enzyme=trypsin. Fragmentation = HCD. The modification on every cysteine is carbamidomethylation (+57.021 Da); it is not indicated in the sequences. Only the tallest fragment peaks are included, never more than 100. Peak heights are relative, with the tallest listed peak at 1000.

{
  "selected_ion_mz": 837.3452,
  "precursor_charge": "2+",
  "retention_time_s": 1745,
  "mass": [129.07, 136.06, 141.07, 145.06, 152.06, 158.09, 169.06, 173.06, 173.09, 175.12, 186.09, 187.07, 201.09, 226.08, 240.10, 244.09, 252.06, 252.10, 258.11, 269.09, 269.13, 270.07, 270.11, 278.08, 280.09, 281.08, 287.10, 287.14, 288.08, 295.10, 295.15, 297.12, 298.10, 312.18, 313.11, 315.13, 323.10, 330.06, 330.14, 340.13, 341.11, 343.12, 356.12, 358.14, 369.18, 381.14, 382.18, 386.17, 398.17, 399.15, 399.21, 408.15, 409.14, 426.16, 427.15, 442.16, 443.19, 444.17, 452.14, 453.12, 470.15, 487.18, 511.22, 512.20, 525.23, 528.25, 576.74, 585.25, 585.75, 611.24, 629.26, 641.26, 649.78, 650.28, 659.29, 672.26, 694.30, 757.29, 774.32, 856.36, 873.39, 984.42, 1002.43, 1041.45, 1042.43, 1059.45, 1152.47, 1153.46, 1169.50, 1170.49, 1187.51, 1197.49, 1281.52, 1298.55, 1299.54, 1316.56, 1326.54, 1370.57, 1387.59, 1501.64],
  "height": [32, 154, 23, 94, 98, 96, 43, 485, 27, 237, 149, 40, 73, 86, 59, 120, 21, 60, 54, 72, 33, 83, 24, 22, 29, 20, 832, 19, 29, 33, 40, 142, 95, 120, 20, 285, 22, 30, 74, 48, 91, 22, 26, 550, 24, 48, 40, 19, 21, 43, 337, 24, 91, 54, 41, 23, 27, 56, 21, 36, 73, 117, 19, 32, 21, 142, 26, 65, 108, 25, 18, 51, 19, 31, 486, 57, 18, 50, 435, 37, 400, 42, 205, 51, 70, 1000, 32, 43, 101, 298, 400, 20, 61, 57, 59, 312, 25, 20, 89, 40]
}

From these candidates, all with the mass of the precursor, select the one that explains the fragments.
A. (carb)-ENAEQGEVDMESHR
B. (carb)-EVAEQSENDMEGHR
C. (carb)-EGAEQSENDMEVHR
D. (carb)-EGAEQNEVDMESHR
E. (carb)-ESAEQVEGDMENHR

(carb)-ENAEQGEVDMESHR (A).

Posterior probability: 0.99
Interpreted peaks:
1059.45 → y9+
287.10 → b2+
358.14 → b3+
659.29 → y5+
173.06 → b1+
774.32 → y6+
1187.51 → y10+
873.39 → y7+
399.21 → y3+
1316.56 → y11+
1170.49 → y10-NH3+
315.13 → internal NAE
175.12 → y1+
1002.43 → y8+
186.09 → internal NA
528.25 → y4+
297.12 → internal NAE-H2O
312.18 → y2+
487.18 → b4+
585.75 → y10-NH3++
1169.50 → y10-H2O+
158.09 → y1-NH3+
145.06 → a1+
341.11 → b3-NH3+
1387.59 → y12+
270.07 → b2-NH3+
330.14 → a3+
201.09 → internal AE
470.15 → b4-NH3+
269.09 → b2-H2O+
1042.43 → y9-NH3+
585.25 → y10-H2O++
1299.54 → y11-H2O+ isotope
240.10 → internal EQ-H2O
672.26 → b6+
1298.55 → y11-H2O+
444.17 → internal EQGE
258.11 → internal EQ
1041.45 → y9-H2O+
757.29 → y6-NH3+
340.13 → b3-H2O+
169.06 → internal GE-H2O
984.42 → y8-H2O+
187.07 → internal GE
382.18 → y3-NH3+
1501.64 → y13+
295.15 → y2-NH3+
856.36 → y7-NH3+
650.28 → y11-H2O++ isotope
173.09 → internal AE-CO
443.19 → internal NAEQ
1370.57 → y12-NH3+
649.78 → y11-H2O++
386.17 → internal AEQG
511.22 → y4-NH3+
694.30 → y12++